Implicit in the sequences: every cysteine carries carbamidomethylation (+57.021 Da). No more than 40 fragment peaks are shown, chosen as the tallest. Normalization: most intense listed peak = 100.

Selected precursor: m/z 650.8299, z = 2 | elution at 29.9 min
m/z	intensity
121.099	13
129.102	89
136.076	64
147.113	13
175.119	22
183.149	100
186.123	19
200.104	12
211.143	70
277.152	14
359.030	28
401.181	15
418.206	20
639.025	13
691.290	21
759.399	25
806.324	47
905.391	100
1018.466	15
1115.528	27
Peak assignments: 175.119 (y1), 418.206 (y4), 691.290 (y7), 806.324 (y8), 905.391 (y9), 1018.466 (y10), 1115.528 (y11), 186.123 (b2), 401.181 (y4-NH3)
Putative peptide: GKPIVN[+0.9840]SADAGDR (almost certain, 98%)
Modifications: deamidation on N6
Molecular formula: C53H89N17O21
Calculated mass: 1299.6419 Da
Precursor mass error: +2.6 ppm
Matched intensity: 39%
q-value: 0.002
Measured neutral mass: 1299.645 Da

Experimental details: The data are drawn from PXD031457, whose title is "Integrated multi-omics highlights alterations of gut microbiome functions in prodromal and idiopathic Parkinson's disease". Sample conditions: organism: human gut metagenome; material: feces; clinical group: idiopathic REM sleep behaviour disorder. Protein digestion was performed with trypsin. The data come from Q Exactive HF.